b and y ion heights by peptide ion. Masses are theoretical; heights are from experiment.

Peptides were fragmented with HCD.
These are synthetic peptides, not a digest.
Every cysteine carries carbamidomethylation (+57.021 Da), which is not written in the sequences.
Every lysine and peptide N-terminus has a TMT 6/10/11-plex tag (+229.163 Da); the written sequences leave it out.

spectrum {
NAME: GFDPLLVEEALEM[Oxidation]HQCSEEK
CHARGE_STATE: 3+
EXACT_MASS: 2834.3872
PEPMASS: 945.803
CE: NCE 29
287.192:39(b1)  376.276:294(y1)
434.260:39(b2)  505.318:157(y2)
549.287:1000(b3)  573.774:412(y7^2+)
634.361:118(y3)  646.340:59(b4)
647.292:157(y8^2+)  711.813:59(y9^2+)
721.393:255(y4)  759.424:294(b5)
768.355:59(y10^2+)  803.874:59(y11^2+)
872.508:431(b6)  881.424:549(y5)
971.576:294(b7)  977.993:98(b15^2+)
1009.482:490(y6)  1058.008:39(b16^2+)
1100.619:118(b8)  1144.061:196(y17^2+)
1146.541:333(y7)  1293.577:98(y8)
1300.699:216(b10)  1413.783:157(b11)
1422.619:59(y9)  1535.703:39(y10)
1542.825:235(b12)  1689.861:78(b13)
}

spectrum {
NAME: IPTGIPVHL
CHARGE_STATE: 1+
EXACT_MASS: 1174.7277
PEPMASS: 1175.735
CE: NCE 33
269.161:410(y2)  343.254:610(b1)
368.229:30(y3)  440.307:30(b2)
465.282:590(y4)  541.355:70(b3)
578.366:30(y5)  598.376:530(b4)
635.388:50(y6)  711.460:1000(b5)
808.513:70(b6)  833.488:640(y8)
907.581:220(b7)  1044.640:130(b8)
}

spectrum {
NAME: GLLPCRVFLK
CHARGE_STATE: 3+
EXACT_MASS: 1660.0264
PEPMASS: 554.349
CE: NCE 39
287.192:170(b1)  376.276:480(y1)
400.276:600(b2)  446.303:40(y5^2+)
463.776:180(b6^2+)  489.360:360(y2)
513.360:1000(b3)  526.318:20(y6^2+)
574.844:150(y7^2+)  586.844:80(b8^2+)
610.413:20(b4)  631.386:80(y8^2+)
636.428:470(y3)  687.928:40(y9^2+)
735.497:270(y4)  770.443:70(b5)
1148.681:110(y7)  1261.765:10(y8)
}

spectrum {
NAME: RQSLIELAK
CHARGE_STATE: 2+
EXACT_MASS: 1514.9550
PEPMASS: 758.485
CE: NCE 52
376.276:708(y1)  386.271:1000(b1)
447.313:366(y2)  514.330:146(b2)
560.397:171(y3)  601.362:171(b3)
689.440:171(y4)  714.446:146(b4)
827.530:98(b5)  956.573:122(b6)
}

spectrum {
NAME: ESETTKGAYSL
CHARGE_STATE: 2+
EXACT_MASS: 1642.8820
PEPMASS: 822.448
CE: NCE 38
132.102:20(y1)  219.134:70(y2)
359.213:580(b1)  446.245:210(b2)
567.824:360(b6^2+)  575.287:410(b3)
596.335:450(b7^2+)  631.853:1000(b8^2+)
676.335:260(b4)  713.385:670(b9^2+)
756.901:370(b10^2+)  777.383:210(b5)
867.514:180(y6)  968.561:110(y7)
1069.609:150(y8)  1198.652:70(y9)
1262.699:20(b8)  1285.684:190(y10)
}

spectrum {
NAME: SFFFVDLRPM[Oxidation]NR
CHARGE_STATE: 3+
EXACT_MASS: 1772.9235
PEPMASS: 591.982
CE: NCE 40
175.119:406(y1)  289.162:108(y2)
317.202:406(b1)  401.721:432(y6^2+)
436.197:27(y3)  464.271:703(b2)
533.250:162(y4)  611.339:1000(b3)
621.348:54(b8^2+)  758.407:622(b4)
857.476:162(b5)  972.503:865(b6)
1085.587:81(b7)
}

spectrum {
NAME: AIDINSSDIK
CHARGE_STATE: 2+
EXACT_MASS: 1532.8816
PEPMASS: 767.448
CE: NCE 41
301.207:610(b1)  376.276:340(y1)
414.291:190(b2)  489.360:380(y2)
529.318:1000(b3)  604.387:50(y3)
642.402:100(b4)  691.419:50(y4)
756.445:100(b5)  778.451:60(y5)
843.477:30(b6)  892.494:60(y6)
930.509:10(b7)  1005.578:40(y7)
1045.536:130(b8)  1120.605:20(y8)
}

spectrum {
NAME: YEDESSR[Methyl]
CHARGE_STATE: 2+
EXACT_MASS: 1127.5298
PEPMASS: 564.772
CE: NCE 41
189.135:1000(y1)  276.167:100(y2)
363.199:360(y3)  393.234:240(b1)
492.241:940(y4)  522.276:310(b2)
607.268:240(y5)  637.303:910(b3)
736.311:180(y6)  766.346:390(b4)
853.378:250(b5)  940.410:120(b6)
}

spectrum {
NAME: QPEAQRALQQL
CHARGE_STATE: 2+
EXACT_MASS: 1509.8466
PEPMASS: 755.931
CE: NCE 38
132.102:20(y1)  260.160:40(y2)
358.229:1000(b1)  388.219:10(y3)
455.282:20(b2)  470.264:100(b6^2+)
505.783:30(b7^2+)  562.325:30(b8^2+)
577.320:10(y10^2+)  584.324:130(b3)
626.354:80(b9^2+)  655.361:90(b4)
690.383:60(b10^2+)  728.441:30(y6)
783.420:60(b5)  856.500:20(y7)
927.537:140(y8)  1056.580:30(y9)
1153.632:670(y10)  1251.701:10(b9)
}

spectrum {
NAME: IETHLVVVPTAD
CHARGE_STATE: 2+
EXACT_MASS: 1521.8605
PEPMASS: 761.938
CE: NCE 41
134.045:12(y1)  205.082:37(y2)
306.130:49(y3)  343.254:62(b1)
403.182:173(y4)  461.782:198(b6^2+)
472.297:210(b2)  502.251:12(y5)
511.316:37(b7^2+)  573.345:568(b3)
710.403:1000(b4)  823.488:432(b5)
922.556:309(b6)  1021.624:99(b7)
}